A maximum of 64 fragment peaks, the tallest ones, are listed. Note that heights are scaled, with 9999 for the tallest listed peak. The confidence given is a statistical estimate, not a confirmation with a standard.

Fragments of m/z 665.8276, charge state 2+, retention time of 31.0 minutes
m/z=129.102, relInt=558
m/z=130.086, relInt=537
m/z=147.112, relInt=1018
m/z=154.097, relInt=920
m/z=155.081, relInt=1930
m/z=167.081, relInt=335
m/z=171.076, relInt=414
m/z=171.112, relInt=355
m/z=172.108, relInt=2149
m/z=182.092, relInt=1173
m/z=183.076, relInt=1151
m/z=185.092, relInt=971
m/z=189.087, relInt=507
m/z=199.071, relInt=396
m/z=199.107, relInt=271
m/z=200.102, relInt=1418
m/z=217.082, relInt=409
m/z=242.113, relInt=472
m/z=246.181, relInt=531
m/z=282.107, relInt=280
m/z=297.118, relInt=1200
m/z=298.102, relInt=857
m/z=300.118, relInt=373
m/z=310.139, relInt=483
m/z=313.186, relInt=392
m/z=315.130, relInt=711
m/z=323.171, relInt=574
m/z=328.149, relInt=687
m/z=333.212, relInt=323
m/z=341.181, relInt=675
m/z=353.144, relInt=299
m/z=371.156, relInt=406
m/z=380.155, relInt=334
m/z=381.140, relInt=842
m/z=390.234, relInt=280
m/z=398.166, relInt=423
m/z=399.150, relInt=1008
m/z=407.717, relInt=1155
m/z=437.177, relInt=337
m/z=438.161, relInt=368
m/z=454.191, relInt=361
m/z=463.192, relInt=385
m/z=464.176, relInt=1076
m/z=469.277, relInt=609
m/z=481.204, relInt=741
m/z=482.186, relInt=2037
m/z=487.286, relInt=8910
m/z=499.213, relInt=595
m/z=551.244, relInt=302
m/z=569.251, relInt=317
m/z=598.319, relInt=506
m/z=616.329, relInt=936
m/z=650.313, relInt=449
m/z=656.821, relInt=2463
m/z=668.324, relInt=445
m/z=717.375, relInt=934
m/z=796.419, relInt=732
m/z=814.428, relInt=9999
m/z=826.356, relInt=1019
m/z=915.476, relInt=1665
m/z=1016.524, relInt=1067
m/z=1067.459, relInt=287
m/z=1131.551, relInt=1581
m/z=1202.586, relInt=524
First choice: QADTTPTEPGSVK - confident
Mods: none; Theoretical neutral mass: 1329.6412 Da; Explained intensity: 81%; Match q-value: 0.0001; Taxon: Marchantia polymorpha; Measured neutral mass: 1329.641 Da
Annotation: {"y1-H2O": 129.102, "y1-NH3": 130.086, "y1": 147.112, "int. PG": 155.081, "int. TP-CO": 171.112, "a2": 172.108, "b2-H2O": 182.092, "b2-NH3": 183.076, "int. DT-CO": 189.087, "int. DT-H2O": 199.071, "int. TP": 199.107, "b2": 200.102, "int. DT": 217.082, "int. PGS": 242.113, "y2": 246.181, "b3-H2O": 297.118, "b3-NH3": 298.102, "int. PTE-H2O": 310.139, "b3": 315.130, "int. PTE": 328.149, "y3": 333.212, "int. PGSV": 341.181, "int. EPGS": 371.156, "y4": 390.234, "b4-H2O": 398.166, "b4-NH3": 399.150, "y8(2+)": 407.717, "y5-H2O": 469.277, "y5": 487.286, "b5-H2O": 499.213, "int. PTEPGS": 569.251, "y6-H2O": 598.319, "y6": 616.329, "prec-H2O(2+)": 656.821, "y7": 717.375, "y8-H2O": 796.419, "y8": 814.428, "b8-H2O": 826.356, "y9": 915.476, "y10": 1016.524, "b11-H2O": 1067.459, "y11": 1131.551, "y12": 1202.586}

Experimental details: This sample is of Marchantia polymorpha origin. The protease used was trypsin. Instrument: Orbitrap Exploris 480; fragmentation: HCD.